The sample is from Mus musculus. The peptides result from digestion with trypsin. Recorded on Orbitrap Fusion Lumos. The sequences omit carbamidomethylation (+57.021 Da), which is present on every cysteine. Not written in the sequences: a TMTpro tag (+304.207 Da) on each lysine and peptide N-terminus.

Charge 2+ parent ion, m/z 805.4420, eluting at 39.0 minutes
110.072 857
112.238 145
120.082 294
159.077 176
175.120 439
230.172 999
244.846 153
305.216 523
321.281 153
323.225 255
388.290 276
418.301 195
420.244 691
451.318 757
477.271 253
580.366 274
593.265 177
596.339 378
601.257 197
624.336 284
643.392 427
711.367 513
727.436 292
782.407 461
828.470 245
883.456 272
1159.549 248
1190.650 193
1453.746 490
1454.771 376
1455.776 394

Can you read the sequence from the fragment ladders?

The 2+ precursor at m/z 805.4420 corresponds to a neutral mass of 1608.869 Da.

The y-ion series, read from the C-terminus, with a start of 19.018 (water plus a proton):
y1 451.318: +432.300 = K(+304.21)
y2 580.366: +129.048 = E
y3 727.436: +147.070 = F
y? 1190.650: +463.214 = residues left unassigned
Mass difference, last y ion to MH+: 419.23 = D with the terminal +304.21

b series from the N-terminal end, starting value H+ (1.007):
b1 420.244: +419.237 = D with the terminal +304.21
b2 477.271: +57.027 = G
b3 624.336: +147.065 = F
b4 711.367: +87.031 = S
b5 782.407: +71.040 = A
b6 883.456: +101.049 = T
Taking water and the last b ion from MH+ leaves 708.41 = residues left unassigned

The peptide matched here is DGFSATFEK; its mass is calculated as 1608.864 Da.

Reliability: 0.99
Identified fragments: 120.082 (F immonium), 159.077 (int(SA)), 305.216 (tag ion), 420.244 (b1), 451.318 (y1), 477.271 (b2), 580.366 (y2), 596.339 (a3), 624.336 (b3), 711.367 (b4), 727.436 (y3), 782.407 (b5), 883.456 (b6), 1190.650 (y8)